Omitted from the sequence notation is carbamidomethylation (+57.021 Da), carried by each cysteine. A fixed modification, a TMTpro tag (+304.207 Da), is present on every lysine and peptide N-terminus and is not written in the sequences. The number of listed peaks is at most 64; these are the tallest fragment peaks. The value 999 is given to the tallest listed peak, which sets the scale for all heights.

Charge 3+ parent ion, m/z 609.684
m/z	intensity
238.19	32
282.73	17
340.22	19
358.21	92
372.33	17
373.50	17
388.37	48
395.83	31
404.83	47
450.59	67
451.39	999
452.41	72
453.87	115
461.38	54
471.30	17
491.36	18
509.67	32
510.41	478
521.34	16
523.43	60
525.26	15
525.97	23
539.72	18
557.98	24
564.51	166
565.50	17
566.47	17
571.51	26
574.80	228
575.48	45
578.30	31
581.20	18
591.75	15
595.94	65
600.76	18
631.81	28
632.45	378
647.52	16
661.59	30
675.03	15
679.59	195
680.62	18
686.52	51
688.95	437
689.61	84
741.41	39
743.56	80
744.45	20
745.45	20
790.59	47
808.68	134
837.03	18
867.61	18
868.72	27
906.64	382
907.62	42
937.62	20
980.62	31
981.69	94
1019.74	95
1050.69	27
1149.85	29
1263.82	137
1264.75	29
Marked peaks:
y1 +K	451.39
y2 +L	564.51
y3 +D	679.59
y4 +E	808.68
y4^2+	404.83
y5^2+ +L	461.38
b6	906.64
b6^2+	453.87
b7 +L	1019.74
b7^2+	510.41
b8^2+ +E	574.80
b9 +D	1263.82
b9^2+	632.45
b10^2+ +L	688.95
y3-18	661.59
y4-18	790.59
y2 isotope	565.50
y3 isotope	680.62
b6 isotope	907.62
b9 isotope	1264.75
Peptide: LSTEGNLEDLK
ID confidence: 99%
Lower-ranked matches: none
Modifications: only the fixed ones
Formula: C67[13C]14H137N15[15N]4O27
Calculated monoisotopic mass: 1826.0282 Da
Intensity explained: 73%
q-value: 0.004
Organism: Homo sapiens
Residues the ladder does not order: L1-N6

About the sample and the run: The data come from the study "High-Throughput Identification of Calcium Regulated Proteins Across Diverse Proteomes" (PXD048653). Source organism: Homo sapiens. Protease used: trypsin. Spectra from Orbitrap Eclipse, fragmentation method CID. MS2 resolution: low (0.5 m/z tolerance).